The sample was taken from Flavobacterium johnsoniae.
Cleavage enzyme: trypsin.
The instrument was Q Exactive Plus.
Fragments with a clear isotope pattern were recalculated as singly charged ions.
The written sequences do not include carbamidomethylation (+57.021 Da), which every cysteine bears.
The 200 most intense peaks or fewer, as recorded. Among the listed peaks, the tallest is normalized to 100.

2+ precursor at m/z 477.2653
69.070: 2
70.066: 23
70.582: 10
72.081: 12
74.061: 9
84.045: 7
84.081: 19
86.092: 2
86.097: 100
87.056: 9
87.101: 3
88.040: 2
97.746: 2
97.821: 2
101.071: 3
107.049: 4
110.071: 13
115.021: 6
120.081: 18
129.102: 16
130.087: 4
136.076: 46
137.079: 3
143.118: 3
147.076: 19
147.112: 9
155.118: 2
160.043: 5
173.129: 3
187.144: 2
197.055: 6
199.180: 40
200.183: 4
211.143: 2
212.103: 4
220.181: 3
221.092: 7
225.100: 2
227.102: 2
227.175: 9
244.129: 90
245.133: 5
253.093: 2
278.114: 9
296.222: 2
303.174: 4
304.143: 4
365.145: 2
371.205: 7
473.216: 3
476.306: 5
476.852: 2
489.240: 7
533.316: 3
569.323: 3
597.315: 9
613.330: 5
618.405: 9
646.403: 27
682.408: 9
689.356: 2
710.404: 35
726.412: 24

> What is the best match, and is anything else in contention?
M(+15.99)RPPVLPQ
Reliability: very high, 98%

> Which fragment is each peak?
70.066 P immonium | 72.081 V immonium | 84.045 Q-NH3 immonium | 86.097 L/I immonium | 87.101 L/I immonium+i | 101.071 Q immonium | 147.076 y1 | 211.143 internal LP | 227.102 y2-NH3 | 244.129 y2 | 245.133 y2+i | 304.143 b2 | 533.316 b5-CH4SO | 569.323 a5 | 597.315 b5 | 646.403 b6-CH4SO | 682.408 a6 | 710.404 b6

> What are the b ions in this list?
b2, b5 and b6.

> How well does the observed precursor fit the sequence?
The expected m/z is 477.2655, making the error -0.4 ppm.